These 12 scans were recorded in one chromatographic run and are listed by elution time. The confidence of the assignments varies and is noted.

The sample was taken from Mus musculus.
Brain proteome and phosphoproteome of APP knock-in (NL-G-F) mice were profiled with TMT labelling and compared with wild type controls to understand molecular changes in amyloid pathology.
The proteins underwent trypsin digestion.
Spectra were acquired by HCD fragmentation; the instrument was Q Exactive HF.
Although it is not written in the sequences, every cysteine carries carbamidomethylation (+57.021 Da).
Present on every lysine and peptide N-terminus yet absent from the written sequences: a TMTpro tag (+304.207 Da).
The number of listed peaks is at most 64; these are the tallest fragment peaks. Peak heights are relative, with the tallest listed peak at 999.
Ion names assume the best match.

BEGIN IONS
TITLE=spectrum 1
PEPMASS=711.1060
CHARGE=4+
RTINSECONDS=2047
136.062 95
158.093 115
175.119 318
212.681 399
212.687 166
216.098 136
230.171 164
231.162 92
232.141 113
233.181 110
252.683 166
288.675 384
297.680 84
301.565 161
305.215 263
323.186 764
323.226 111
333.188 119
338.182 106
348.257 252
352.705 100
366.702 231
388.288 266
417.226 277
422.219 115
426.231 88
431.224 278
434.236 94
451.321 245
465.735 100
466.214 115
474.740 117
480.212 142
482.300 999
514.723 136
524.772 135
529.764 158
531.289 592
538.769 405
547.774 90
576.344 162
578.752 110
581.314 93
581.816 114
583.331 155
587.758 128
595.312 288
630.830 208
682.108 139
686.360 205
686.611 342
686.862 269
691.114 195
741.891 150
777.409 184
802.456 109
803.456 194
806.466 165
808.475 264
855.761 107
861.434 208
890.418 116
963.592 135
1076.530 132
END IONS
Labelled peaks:
mz,ion
158.093,y1-NH3
175.119,y1
216.098,internal SQ
231.162,b1^2+
232.141,y2
288.675,b2^2+
305.215,whole tag
323.186,b3-H3PO4^2+
333.188,y3
366.702,b4-H3PO4^2+
431.224,b5-H3PO4^2+
434.236,y4
474.740,b6-H3PO4^2+
480.212,b5^2+
482.300,y6^2+
514.723,b6-H2O^2+
531.289,y5
538.769,b7-H3PO4^2+
576.344,b2
578.752,b7-H2O^2+
583.331,y8^2+
587.758,b7^2+
595.312,b8-H3PO4^2+
630.830,b9-H3PO4^2+
686.360,precursor-H3PO4^4+
686.611,precursor-H3PO4^4+ iso1
686.862,precursor-H3PO4^4+ iso2
741.891,y11^2+
777.409,y12^2+
861.434,b5-H3PO4
890.418,b14-H3PO4^2+
963.592,y6
1076.530,b7-H3PO4
Sequence: RDS[+79.9663]SESQLASTESDKPTTGR as its M+1 isotope
Confidence in the match: 0.90
Other candidates: RDSS[+79.9663]ESQLASTESDKPTTGR as its M+1 isotope 0.10

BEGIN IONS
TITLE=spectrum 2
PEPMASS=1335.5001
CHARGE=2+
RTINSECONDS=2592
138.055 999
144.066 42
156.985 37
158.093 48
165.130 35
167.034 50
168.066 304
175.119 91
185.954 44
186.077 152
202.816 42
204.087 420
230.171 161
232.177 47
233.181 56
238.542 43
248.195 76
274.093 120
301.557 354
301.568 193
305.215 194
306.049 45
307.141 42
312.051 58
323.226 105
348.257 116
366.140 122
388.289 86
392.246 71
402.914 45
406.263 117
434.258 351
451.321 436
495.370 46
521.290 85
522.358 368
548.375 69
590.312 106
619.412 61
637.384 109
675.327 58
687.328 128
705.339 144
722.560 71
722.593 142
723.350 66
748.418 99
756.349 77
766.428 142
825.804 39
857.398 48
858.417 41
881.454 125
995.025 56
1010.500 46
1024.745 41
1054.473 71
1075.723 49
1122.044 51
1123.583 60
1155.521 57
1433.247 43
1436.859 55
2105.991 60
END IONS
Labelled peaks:
mz,ion
305.215,whole tag
406.263,a1
434.258,b1
451.321,y1
521.290,b2
522.358,y2
590.312,b3-H2O
637.384,y3
705.339,b4-H2O
723.350,b4
748.418,y4-H2O
766.428,y4
881.454,y5
1010.500,y6
1123.583,y7
Sequence: ESSDS[+79.9663]T[+79.9663]NT[+79.9663]T[+79.9663]IEDEDAK
Confidence in the match: 0.60
Other candidates: ESS[+79.9663]DS[+79.9663]T[+79.9663]NT[+79.9663]TIEDEDAK 0.10; ESS[+79.9663]DS[+79.9663]TNT[+79.9663]T[+79.9663]IEDEDAK 0.10; ESS[+79.9663]DS[+79.9663]T[+79.9663]NTT[+79.9663]IEDEDAK 0.10

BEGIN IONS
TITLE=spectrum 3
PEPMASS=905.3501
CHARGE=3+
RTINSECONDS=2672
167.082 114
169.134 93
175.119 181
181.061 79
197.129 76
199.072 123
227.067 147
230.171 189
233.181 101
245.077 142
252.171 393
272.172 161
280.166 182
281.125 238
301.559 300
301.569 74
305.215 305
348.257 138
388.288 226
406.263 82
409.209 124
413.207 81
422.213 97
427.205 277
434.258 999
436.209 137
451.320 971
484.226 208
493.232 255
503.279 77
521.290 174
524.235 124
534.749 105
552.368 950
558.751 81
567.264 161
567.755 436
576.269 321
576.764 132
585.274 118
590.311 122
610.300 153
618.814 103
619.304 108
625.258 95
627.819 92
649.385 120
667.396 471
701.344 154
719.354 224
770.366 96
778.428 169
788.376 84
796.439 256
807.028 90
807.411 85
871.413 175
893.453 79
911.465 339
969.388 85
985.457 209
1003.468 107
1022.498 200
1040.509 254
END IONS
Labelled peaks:
mz,ion
227.067,internal ED-H2O
245.077,internal ED
305.215,whole tag
406.263,a1
434.258,b1
451.320,y1
503.279,b2-H2O
521.290,b2
552.368,y2
590.311,b3-H3PO4
618.814,y8-H3PO4^2+
649.385,y3-H2O
667.396,y3
719.354,b4-H3PO4
778.428,y4-H2O
796.439,y4
893.453,y5-H2O
911.465,y5
1022.498,y6-H2O
1040.509,y6
Sequence: ESS[+79.9663]ES[+79.9663]T[+79.9663]NTT[+79.9663]IEDEDTK
Confidence in the match: 0.25
Other candidates: ESS[+79.9663]ES[+79.9663]T[+79.9663]NT[+79.9663]TIEDEDTK 0.25; ESS[+79.9663]ES[+79.9663]TNT[+79.9663]T[+79.9663]IEDEDTK 0.20; ESS[+79.9663]EST[+79.9663]NT[+79.9663]T[+79.9663]IEDEDTK 0.15

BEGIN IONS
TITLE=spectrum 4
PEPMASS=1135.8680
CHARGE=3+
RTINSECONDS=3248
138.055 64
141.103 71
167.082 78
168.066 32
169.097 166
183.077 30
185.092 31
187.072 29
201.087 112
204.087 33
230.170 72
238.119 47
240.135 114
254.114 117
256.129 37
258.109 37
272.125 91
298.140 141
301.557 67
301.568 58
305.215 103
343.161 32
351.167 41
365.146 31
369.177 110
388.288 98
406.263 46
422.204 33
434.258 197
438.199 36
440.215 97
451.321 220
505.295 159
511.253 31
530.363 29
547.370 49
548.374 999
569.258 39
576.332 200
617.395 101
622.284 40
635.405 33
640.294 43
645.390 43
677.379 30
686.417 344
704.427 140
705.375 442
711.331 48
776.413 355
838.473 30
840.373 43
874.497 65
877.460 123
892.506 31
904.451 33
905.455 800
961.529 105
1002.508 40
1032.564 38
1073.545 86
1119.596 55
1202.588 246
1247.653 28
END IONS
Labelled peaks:
mz,ion
141.103,internal PA-CO
167.082,internal PS-H2O
169.097,internal PA
183.077,internal AE-H2O
185.092,internal PS
187.072,internal EG
201.087,internal AE
238.119,internal SPA-H2O
240.135,internal PAA
254.114,internal AAE-H2O
256.129,internal SPA
258.109,internal AEG
272.125,internal AAE
298.140,internal AEP
305.215,whole tag
343.161,internal AAEA
369.177,internal AEPA
406.263,a1
434.258,b1
440.215,internal PSSPA
451.321,y1
505.295,b2
511.253,internal PSSPAA
530.363,y2-H2O
548.374,y2
569.258,internal PAEPSS
576.332,b3
617.395,y3-H3PO4
677.379,a4
704.427,y4-H3PO4
705.375,b4
776.413,b5
877.460,a6
892.506,y6-H3PO4
905.455,b6
1002.508,b7
1073.545,b8
1202.588,b9
Sequence: EAAEAEPAEPSSPAAEAEGASASSTSS[+79.9663]PK as its M+1 isotope
Confidence in the match: 0.55
Other candidates: EAAEAEPAEPSSPAAEAEGASASSTS[+79.9663]SPK as its M+1 isotope 0.40

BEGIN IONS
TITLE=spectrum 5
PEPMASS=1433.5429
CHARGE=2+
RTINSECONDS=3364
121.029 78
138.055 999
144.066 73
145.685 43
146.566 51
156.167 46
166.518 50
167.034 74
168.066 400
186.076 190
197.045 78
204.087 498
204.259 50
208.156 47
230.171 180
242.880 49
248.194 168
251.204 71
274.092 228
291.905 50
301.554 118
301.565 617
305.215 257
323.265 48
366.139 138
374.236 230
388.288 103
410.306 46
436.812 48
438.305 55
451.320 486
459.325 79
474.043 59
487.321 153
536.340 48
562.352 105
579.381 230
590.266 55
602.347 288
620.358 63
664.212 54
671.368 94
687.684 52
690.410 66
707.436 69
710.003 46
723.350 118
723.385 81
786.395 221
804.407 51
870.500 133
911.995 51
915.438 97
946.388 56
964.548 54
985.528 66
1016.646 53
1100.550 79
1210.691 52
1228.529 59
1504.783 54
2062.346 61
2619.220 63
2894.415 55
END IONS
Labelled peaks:
mz,ion
305.215,whole tag
451.320,y1
487.321,b2-H3PO4
562.352,y2-NH3
579.381,y2
602.347,b3-H3PO4
690.410,y3-NH3
707.436,y3
870.500,y4
985.528,y5
1100.550,y6
Sequence: S[+79.9663]LDS[+79.9663]DES[+79.9663]EDEDDDYQQK
Confidence in the match: 0.90

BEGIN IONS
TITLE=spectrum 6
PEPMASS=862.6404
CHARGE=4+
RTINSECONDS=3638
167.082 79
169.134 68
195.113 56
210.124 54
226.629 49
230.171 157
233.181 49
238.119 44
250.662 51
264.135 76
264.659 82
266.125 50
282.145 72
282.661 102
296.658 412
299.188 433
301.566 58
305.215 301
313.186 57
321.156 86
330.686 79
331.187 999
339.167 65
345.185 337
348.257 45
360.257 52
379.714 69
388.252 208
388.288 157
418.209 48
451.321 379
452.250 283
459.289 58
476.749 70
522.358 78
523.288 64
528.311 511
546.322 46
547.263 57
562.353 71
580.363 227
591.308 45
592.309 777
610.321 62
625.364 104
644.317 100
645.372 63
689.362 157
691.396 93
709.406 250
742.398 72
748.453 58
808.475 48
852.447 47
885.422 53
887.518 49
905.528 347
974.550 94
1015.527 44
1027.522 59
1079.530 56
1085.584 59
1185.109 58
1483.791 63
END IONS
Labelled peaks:
mz,ion
264.135,internal PPS-H2O
282.145,internal PPS
305.215,whole tag
339.167,internal PPSG
451.321,y1
452.250,b1
459.289,b2-CH4SO
523.288,b2
562.353,y2-H2O
580.363,y2
592.309,b3-H3PO4
689.362,b4-H3PO4
691.396,y3-H2O
709.406,y3
742.398,y10-H3PO4^2+
808.475,y4
887.518,y5-H2O
905.528,y5
974.550,y6-H3PO4
1027.522,b8-H3PO4
1483.791,y10-H3PO4
Sequence: M[+15.9949]AS[+79.9663]PPPSGPPSAAHT[+79.9663]PFHQS[+79.9663]PVEEK
Confidence in the match: 0.80
Other candidates: M[+15.9949]AS[+79.9663]PPPSGPPS[+79.9663]AAHTPFHQS[+79.9663]PVEEK 0.10

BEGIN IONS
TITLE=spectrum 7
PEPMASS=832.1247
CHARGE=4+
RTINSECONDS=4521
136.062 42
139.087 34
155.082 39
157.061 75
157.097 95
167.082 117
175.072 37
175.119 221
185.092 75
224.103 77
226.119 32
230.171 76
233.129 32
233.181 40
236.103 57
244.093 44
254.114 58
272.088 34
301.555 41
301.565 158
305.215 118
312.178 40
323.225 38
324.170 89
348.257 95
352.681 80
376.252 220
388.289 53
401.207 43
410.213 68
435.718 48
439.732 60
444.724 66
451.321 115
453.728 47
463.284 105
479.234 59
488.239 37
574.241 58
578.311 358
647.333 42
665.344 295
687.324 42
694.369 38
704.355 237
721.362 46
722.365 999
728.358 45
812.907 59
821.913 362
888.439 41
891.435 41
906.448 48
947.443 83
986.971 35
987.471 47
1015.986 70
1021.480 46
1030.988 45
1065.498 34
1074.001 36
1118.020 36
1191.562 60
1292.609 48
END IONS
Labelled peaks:
mz,ion
155.082,internal GP
157.061,internal SS-H2O
157.097,internal PS-CO
167.082,internal PS-H2O
175.072,internal SS
175.119,y1
185.092,internal PS
305.215,whole tag
312.178,y2
348.257,a1
376.252,b1
463.284,b2
578.311,b3
647.333,b4-H2O
665.344,b4
694.369,a5
704.355,b5-H2O
722.365,b5
812.907,y13-NH3^2+
888.439,b7-H2O
906.448,b7
986.971,y17-NH3^2+
987.471,y17-NH3^2+ iso1
1074.001,y19-NH3^2+
Sequence: ASDSGPSS[+79.9663]SSSSSSSPPRTPFPYITCHR as its M+2 isotope
Confidence in the match: 0.15
Other candidates: ASDSGPSSSSSSSSS[+79.9663]PPRTPFPYITCHR as its M+2 isotope 0.15; ASDSGPSSSSSSSSSPPRTPFPY[+79.9663]ITCHR as its M+2 isotope 0.10; ASDSGPSSSSSSSSSPPRT[+79.9663]PFPYITCHR as its M+2 isotope 0.10

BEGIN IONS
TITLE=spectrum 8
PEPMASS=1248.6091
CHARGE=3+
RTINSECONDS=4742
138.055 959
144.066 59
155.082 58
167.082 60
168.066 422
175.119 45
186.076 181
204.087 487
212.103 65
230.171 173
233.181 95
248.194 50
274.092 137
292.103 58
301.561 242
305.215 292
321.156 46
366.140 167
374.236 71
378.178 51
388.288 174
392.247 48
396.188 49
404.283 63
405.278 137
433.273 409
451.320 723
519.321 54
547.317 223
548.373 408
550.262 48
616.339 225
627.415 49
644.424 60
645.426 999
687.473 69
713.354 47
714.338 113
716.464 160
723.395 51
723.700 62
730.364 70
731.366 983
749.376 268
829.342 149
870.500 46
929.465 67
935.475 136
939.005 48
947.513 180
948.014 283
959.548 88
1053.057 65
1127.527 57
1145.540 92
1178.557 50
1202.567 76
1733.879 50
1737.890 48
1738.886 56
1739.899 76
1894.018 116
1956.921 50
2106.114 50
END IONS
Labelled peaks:
mz,ion
155.082,internal GP
212.103,internal PN
305.215,whole tag
396.188,internal PSPN
405.278,a1
433.273,b1
451.320,y1
519.321,a2
547.317,b2
548.373,y2
550.262,internal PGPSPN
616.339,b3-H3PO4
627.415,y3-H2O
645.426,y3
716.464,y4
723.395,internal PPSWVR
731.366,b4-H3PO4
829.342,b4
929.465,b6-H3PO4
939.005,y14-NH3^2+
947.513,y14^2+
948.014,y14^2+ iso1
959.548,y6
1053.057,y16^2+
1145.540,b8-H3PO4
1202.567,b9-H3PO4
1894.018,y14
Sequence: QNS[+79.9663]DPTSEGPGPSPNPPSWVRPDNEAPPK as its M+1 isotope
Confidence in the match: 0.85
Other candidates: QNSDPT[+79.9663]SEGPGPSPNPPSWVRPDNEAPPK as its M+1 isotope 0.05; QNSDPTS[+79.9663]EGPGPSPNPPSWVRPDNEAPPK as its M+1 isotope 0.05

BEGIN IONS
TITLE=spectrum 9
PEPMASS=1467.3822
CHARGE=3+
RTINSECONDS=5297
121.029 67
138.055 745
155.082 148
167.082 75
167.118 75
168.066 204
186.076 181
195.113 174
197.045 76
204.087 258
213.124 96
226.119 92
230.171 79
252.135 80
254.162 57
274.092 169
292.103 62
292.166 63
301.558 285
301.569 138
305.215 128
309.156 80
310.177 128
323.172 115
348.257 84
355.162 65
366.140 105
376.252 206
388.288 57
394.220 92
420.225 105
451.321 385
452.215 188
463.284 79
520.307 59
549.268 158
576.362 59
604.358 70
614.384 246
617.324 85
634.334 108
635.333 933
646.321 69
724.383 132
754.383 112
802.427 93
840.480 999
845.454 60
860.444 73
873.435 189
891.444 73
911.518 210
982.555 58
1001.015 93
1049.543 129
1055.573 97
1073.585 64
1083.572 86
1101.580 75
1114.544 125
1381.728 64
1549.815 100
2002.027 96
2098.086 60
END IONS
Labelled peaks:
mz,ion
155.082,internal PG
167.118,internal PP-CO
195.113,internal PP
226.119,internal PGA
252.135,internal PPG
254.162,internal PR
292.166,internal PPP
305.215,whole tag
323.172,internal PPGA
348.257,a1
355.162,internal PGAE
376.252,b1
420.225,internal PPPGA
451.321,y1
452.215,internal PPGAE
463.284,b2
520.307,b3
549.268,internal PPPGAE
614.384,y2
617.324,b4-H2O
635.333,b4
840.480,y4
860.444,b7
911.518,y5
982.555,y6
1001.015,y18^2+
1049.543,y19^2+
1114.544,b11-H3PO4
1381.728,y11
1549.815,y13
2098.086,y19
Sequence: ASGDPGAGGAS[+79.9663]PRAS[+79.9663]PLPPPPPPPGAEPAGPGSTAAPEYK as its M+1 isotope
Confidence in the match: 0.90

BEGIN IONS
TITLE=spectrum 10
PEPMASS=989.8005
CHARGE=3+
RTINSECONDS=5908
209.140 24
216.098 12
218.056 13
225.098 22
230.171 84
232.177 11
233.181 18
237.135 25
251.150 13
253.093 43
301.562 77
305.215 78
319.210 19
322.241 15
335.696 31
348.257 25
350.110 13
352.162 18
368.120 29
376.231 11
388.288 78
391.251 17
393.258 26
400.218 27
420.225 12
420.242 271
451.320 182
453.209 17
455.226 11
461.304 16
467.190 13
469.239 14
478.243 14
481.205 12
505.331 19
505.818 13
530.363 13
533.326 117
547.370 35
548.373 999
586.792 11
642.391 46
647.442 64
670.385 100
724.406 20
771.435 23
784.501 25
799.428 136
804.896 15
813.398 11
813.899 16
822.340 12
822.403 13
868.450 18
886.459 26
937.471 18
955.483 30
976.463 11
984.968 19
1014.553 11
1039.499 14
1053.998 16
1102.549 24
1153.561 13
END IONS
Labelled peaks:
mz,ion
209.140,internal HV-CO
225.098,internal DH-CO
237.135,internal HV
251.150,internal LH
253.093,internal DH
305.215,whole tag
335.696,b3^2+
352.162,internal DHV
368.120,internal DDH
400.218,b4^2+
420.242,b1
451.320,y1
467.190,internal DDHV
478.243,b6-H3PO4^2+
481.205,internal IDDH
505.331,a2
530.363,y2-H2O
533.326,b2
548.373,y2
642.391,a3
647.442,y3
670.385,b3
771.435,a4
784.501,y4
799.428,b4
868.450,b5-H2O
886.459,b5
955.483,b6-H3PO4
1014.553,y6
1102.549,b7-H3PO4
Sequence: DLHESS[+79.9663]FSLSGS[+79.9663]QIDDHVPK as its M+1 isotope
Confidence in the match: 0.30
Other candidates: DLHESS[+79.9663]FSLS[+79.9663]GSQIDDHVPK as its M+1 isotope 0.25; DLHESS[+79.9663]FS[+79.9663]LSGSQIDDHVPK as its M+1 isotope 0.25

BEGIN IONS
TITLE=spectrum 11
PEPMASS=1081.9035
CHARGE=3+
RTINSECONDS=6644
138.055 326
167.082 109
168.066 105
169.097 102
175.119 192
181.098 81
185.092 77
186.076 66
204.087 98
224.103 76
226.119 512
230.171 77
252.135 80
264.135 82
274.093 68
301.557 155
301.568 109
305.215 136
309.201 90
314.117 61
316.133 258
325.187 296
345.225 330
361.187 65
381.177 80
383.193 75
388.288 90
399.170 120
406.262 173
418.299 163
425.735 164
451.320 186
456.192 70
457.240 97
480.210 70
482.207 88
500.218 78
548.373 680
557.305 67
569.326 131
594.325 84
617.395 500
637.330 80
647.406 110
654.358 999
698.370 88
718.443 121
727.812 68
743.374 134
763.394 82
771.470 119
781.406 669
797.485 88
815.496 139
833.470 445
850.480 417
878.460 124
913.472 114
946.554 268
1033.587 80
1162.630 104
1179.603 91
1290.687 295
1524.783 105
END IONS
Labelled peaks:
mz,ion
305.215,whole tag
309.201,y3-H3PO4^2+
316.133,internal PAM[+15.9949]
325.187,internal VPQ
418.299,b1
451.320,y1
457.240,y5^2+
548.373,y2
617.395,y3-H3PO4
647.406,b3
718.443,b4
815.496,y5-H3PO4
833.470,b5
913.472,y5
946.554,b6
1033.587,b7
1162.630,b8
1290.687,b9
Sequence: LTQADISEQPAM[+15.9949]TTVVPQVPTS[+79.9663]PK as its M+1 isotope
Confidence in the match: 0.99

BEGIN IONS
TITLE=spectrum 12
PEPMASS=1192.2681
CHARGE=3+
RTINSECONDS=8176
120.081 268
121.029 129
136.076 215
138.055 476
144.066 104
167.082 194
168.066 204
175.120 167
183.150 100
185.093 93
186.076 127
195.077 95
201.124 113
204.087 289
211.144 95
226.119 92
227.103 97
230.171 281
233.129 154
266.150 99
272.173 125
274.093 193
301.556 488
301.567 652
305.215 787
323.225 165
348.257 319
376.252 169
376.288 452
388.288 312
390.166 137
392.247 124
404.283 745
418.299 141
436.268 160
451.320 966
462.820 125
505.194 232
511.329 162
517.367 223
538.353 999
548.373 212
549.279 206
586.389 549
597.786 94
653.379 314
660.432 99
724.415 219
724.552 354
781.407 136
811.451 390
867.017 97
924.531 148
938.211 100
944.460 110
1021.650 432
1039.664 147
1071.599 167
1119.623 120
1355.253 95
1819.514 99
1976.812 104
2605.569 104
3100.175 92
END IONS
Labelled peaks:
mz,ion
120.081,F immonium
136.076,Y immonium
305.215,whole tag
376.288,a1
390.166,internal PYE
404.283,b1
451.320,y1
505.194,internal PYED
517.367,b2
538.353,y2
586.389,b3-H3PO4
653.379,y3
724.415,y4
811.451,y5
867.017,b14-H3PO4^2+
924.531,y6
1039.664,b7-H3PO4
1071.599,y7
1119.623,b7-H2O
Sequence: VLS[+79.9663]PLRSPPLLGSES[+79.9663]PYEDFLSADSK as its M+2 isotope
Confidence in the match: 0.80
Other candidates: VLS[+79.9663]PLRSPPLLGSESPY[+79.9663]EDFLSADSK as its M+2 isotope 0.15